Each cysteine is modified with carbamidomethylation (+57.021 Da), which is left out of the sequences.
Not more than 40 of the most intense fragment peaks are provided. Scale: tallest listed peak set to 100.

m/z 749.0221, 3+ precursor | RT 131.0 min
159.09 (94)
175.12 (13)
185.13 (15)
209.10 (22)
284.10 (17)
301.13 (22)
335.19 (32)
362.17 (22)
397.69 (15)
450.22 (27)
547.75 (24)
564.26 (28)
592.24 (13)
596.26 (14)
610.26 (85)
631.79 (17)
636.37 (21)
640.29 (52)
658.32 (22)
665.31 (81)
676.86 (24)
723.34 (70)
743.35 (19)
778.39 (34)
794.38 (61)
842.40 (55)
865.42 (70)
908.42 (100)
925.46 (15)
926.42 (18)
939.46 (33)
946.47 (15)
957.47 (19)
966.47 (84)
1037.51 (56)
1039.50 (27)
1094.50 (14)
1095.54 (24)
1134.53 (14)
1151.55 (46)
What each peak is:
335.19	y3
450.22	y4
564.26	y5
665.31	y6
778.39	y7
865.42	y8
966.47	y9
1037.51	y10
1151.55	y11
209.10	b2
610.26	b6
723.34	b7
362.17	b7²⁺
794.38	b8
397.69	b8²⁺
908.42	b9
1094.50	b10
547.75	b10²⁺
640.29	b12²⁺
1134.53	y11-NH3
592.24	b6-H2O
596.26	b11-NH3²⁺
631.79	b12-NH3²⁺
743.35	precursor-NH3³⁺
185.13	int IA
301.13	int NW
Assignment: HADATNIANWNATSITNN(+0.98)STK (0.95)
Modifications: deamidation on N18 | Theoretical neutral mass: 2244.0407 Da | Intensity explained: 72% | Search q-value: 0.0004 | Order taken from the database: H1-A2, D3-N6, S19-K21

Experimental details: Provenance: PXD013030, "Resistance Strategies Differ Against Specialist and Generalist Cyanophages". Recorded for this sample: organism: Synechococcus; treatment: cyanophage infection. Proteolysis was carried out with trypsin. MS instrument: Q Exactive | fragmentation: HCD.